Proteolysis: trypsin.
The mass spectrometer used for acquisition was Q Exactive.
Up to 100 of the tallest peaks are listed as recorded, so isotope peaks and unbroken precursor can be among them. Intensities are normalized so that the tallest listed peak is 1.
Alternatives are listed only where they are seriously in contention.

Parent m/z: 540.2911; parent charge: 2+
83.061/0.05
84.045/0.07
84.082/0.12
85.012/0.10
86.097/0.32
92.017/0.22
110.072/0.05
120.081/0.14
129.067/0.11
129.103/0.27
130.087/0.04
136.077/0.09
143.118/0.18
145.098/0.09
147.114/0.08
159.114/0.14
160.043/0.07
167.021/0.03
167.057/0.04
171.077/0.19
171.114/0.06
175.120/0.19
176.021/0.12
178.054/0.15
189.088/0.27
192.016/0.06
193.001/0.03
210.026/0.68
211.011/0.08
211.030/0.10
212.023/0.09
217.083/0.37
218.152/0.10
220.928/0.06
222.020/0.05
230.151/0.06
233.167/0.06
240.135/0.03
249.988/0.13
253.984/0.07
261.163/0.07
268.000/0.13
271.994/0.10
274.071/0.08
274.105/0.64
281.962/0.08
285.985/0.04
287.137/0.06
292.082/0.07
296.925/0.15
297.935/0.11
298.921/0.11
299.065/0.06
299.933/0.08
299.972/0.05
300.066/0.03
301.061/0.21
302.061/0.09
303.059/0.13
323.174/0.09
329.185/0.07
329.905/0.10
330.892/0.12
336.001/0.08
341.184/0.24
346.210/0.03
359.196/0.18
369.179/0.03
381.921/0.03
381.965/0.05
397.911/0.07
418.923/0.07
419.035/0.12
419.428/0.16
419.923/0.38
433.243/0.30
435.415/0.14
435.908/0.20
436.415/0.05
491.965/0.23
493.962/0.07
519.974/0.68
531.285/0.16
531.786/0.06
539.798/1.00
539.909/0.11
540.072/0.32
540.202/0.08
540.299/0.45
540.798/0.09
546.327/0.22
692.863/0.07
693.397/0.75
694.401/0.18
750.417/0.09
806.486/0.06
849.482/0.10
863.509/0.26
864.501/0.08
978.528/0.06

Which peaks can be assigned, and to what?
84.045 (immonium Q-NH3) | 84.082 (immonium K-NH3) | 86.097 (immonium L/I) | 120.081 (immonium F) | 129.103 (y1-H2O) | 130.087 (y1-NH3) | 147.114 (y1) | 189.088 (a2) | 217.083 (b2) | 218.152 (y2) | 274.105 (b3) | 287.137 (internal SQA) | 329.185 (y3-NH3) | 346.210 (y3) | 369.179 (b4-H2O) | 433.243 (y4) | 531.285 (precursor-H2O²⁺) | 531.786 (precursor-H2O²⁺ 13C) | 546.327 (y5) | 693.397 (y6) | 694.401 (y6 13C) | 806.486 (y7) | 863.509 (y8) | 978.528 (y9)

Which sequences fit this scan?
* TDGIFLSQAK (prob. 99%)

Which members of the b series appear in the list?
b2 and b3.

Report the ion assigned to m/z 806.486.
m/z 806.486 = y7; the last 7 residues (IFLSQAK), charge 1+.